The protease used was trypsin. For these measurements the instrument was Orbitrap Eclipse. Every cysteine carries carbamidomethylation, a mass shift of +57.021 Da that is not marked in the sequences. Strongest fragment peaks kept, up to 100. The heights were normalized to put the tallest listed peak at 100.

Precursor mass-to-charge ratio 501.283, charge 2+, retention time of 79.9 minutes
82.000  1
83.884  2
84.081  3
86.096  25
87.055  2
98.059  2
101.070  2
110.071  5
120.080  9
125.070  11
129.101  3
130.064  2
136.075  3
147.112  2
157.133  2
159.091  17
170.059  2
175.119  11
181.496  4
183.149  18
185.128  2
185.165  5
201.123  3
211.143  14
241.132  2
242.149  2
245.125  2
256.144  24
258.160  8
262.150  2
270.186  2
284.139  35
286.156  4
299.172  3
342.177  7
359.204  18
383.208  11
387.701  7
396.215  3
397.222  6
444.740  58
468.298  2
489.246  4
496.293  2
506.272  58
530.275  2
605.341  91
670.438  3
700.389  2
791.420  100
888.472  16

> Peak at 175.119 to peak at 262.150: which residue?
Taking the difference yields 87.031, in agreement with serine (S), residue mass 87.032.

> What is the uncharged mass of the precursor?
Subtract 1.00728 from the m/z and multiply the result by 2: 1000.551 Da.

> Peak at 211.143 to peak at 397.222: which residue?
The gap equals 186.079 and corresponds to tryptophan (W), which has a residue mass of 186.079.

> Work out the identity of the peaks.
  175.119 y1 +R
  262.150 y2 +S
  359.204 y3 +P
  506.272 y4 +F
  605.341 y5 +V
  791.420 y6 +W
  396.215 y6²⁺
  888.472 y7 +P
  444.740 y7²⁺
  211.143 b2 +LP
  397.222 b3 +W
  496.293 b4 +V
  245.125 y2-NH3
  342.177 y3-NH3
  489.246 y4-NH3
  387.701 y6-NH3²⁺
  183.149 a2
  468.298 a4
  256.144 internal-PW-CO
  258.160 internal-WV-CO
  284.139 internal-PW
  286.156 internal-WV
  383.208 internal-PWV
  530.275 internal-PWVF
  86.096 imm. L/I
  120.080 imm. F
  159.091 imm. W

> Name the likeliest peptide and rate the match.
LPWVFPSR
Est. probability: 0.99

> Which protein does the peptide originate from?
Zinc finger, C3HC4 type (RING finger) domain-containing protein (TGME49_223880, S8F0B3), residues 3695 to 3702.

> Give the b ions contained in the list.
b2, b3 and b4.